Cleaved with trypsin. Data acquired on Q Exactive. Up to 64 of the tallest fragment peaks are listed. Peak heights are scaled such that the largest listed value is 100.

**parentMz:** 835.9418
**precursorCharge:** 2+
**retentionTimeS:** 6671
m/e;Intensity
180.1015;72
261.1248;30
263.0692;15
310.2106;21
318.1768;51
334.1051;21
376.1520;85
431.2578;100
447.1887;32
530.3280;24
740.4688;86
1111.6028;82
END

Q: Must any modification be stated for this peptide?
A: Yes. The peptide carries the following: oxidation on M2.

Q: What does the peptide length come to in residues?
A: Number of residues: 16.

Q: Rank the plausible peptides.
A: {"LM(+15.99)DAIDAGQPLVLNGK": "very strong, 99%"}

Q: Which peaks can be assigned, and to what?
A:
318.1768  y3
431.2578  y4
530.3280  y5
740.4688  y7
1111.6028  y11
261.1248  b2
376.1520  b3
447.1887  b4
263.0692  internal-M(+15.99)D
310.2106  internal-PLV
334.1051  internal-M(+15.99)DA

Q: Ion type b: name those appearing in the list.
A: b2, b3 and b4.